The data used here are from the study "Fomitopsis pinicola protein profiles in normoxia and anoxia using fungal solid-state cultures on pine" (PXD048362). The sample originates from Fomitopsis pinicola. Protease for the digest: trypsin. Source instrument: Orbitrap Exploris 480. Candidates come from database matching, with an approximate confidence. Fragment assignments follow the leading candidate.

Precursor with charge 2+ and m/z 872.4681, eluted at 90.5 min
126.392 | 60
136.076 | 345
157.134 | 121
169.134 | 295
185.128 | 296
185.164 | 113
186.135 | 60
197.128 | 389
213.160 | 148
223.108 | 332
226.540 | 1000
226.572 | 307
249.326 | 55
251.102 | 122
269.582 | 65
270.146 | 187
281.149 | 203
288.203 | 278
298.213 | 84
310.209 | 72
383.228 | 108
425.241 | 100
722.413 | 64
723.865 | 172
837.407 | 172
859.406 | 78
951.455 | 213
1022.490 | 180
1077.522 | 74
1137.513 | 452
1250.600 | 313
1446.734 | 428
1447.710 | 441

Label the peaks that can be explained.
288.203 = y2 +LR, 837.407 = y7, 951.455 = y8 +N, 1022.490 = y9 +A, 1137.513 = y10 +D, 1250.600 = y11 +I, 1446.734 = y13 +PV, 723.865 = y13++, 185.128 = b2 +AL, 298.213 = b3 +I, 157.134 = a2, 425.241 = PVID internal

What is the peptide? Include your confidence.
1. ALIPVIDANGFETDLR [very high]

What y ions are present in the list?
y2, y7, y8, y9, y10, y11 and y13.

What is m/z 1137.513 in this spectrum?
For m/z 1137.513, the assignment is y10: the last 10 residues (DANGFETDLR), charge 1+.

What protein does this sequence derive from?
Calnexin (DAEQUDRAFT_808914, A0A165T5L9, Daedalea quercina), residues 888 to 903 (other genes whose proteins hold it: 1).